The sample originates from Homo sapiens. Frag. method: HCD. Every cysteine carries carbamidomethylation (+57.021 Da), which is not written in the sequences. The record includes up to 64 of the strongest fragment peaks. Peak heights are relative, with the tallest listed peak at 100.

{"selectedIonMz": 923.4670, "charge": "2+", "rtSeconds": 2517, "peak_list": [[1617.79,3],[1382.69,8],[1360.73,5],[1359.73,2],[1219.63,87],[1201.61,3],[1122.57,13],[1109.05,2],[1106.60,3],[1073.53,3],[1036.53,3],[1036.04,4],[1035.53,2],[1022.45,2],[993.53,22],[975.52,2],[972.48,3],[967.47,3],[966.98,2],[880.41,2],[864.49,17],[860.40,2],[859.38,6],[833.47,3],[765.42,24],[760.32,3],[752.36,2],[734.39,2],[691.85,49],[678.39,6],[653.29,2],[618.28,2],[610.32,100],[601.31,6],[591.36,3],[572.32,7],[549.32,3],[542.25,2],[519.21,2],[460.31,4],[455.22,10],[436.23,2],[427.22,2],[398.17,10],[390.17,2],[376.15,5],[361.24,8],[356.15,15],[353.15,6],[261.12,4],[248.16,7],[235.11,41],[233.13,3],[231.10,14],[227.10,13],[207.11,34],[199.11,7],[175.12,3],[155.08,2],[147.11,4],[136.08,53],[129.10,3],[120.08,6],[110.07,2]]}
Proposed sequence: TKSFYPEEVSSMVLTK
Posterior probability: 0.99
Formula: C83H132N18O27S; Calculated mass: 1844.9230 Da; Precursor error: -1.9 ppm; Explained intensity: 84%; Backbone bonds with an ion: 12 of 15; Protein match: Heat shock cognate 71 kDa protein (HSPA8, P11142); Protein's organism: Homo sapiens; Residues the ladder does not order: T1-F4
Peak labels: 120.08: immonium F, 129.10: y1-18, 136.08: immonium Y, 147.11: y1, 199.11: PE-28 internal, 207.11: SF-28 internal, 227.10: PE internal, 233.13: YP-28 internal, 235.11: SF internal, 248.16: y2, 261.12: YP internal, 356.15: PEE internal, 361.24: y3, 390.17: YPE internal, 398.17: SFY internal, 455.22: PEEV internal, 460.31: y4, 519.21: YPEE internal, 542.25: PEEVS internal, 591.36: y5, 601.31: y11-18^2, 610.32: y11^2, 678.39: y6, 691.85: y12^2, 765.42: y7, 864.49: y8, 975.52: y9-18, 993.53: y9, 1122.57: y10, 1201.61: y11-18, 1219.63: y11, 1382.69: y12